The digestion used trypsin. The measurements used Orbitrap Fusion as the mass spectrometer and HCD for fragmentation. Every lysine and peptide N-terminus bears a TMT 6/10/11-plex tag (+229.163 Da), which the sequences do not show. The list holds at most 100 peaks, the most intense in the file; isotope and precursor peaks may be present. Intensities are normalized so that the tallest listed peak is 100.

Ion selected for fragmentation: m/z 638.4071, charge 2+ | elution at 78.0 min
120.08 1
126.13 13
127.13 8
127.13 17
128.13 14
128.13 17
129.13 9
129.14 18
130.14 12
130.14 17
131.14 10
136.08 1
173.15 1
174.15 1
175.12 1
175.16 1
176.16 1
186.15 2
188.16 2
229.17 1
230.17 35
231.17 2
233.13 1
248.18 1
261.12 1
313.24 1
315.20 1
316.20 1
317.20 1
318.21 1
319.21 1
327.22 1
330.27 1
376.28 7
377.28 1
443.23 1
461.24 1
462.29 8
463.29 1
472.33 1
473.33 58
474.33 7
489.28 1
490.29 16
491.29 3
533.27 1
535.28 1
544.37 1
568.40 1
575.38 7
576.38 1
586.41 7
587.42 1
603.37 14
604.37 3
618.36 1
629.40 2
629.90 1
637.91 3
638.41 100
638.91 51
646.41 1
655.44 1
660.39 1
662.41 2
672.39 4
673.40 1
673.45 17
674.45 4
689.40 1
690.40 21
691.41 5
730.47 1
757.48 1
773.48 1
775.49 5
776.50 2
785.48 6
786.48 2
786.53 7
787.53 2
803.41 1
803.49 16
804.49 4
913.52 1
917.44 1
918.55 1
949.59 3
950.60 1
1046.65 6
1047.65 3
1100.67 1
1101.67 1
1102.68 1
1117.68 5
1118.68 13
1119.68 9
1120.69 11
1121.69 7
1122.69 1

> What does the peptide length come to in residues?
Length: 7 residues.

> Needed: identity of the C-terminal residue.
That is lysine (K).

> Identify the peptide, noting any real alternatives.
PYISLPK [very likely]

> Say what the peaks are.
638.41 prec^2 | 473.33 y2 | 638.91 prec^2 iso1 | 230.17 cleaved tag | 690.40 b4 | 129.14 tag reporter | 127.13 tag reporter | 673.45 y4 | 128.13 tag reporter | 130.14 tag reporter | 490.29 b2 | 803.49 b5 | 128.13 tag reporter | 603.37 b3 | 126.13 tag reporter | 130.14 tag reporter | 131.14 tag reporter | 129.13 tag reporter | 127.13 tag reporter | 462.29 a2 | 474.33 y2 iso1 | 586.41 y3 | 376.28 y1 | 575.38 a3 | 786.53 y5 | 785.48 b5-H2O | 691.41 b4 iso1 | 775.49 a5 | 804.49 b5 iso1 | 672.39 b4-H2O | 674.45 y4 iso1 | 949.59 y6 | 604.37 b3 iso1 | 491.29 b2 iso1 | 787.53 y5 iso1 | 786.48 b5-H2O iso1 | 662.41 a4 | 231.17 cleaved tag iso1 | 629.40 prec-H2O^2 | 776.50 a5 iso1 | 576.38 a3 iso1 | 587.42 y3 iso1 | 950.60 y6 iso1 | 463.29 a2 iso1 | 673.40 b4-H2O iso1 | 655.44 y4-H2O | 327.22 b1 | 377.28 y1 iso1 | 136.08 immonium Y | 629.90 prec-H2O^2 iso1 | 568.40 y3-H2O

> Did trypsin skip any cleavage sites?
It has none.

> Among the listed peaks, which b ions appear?
b1, b2, b3, b4 and b5.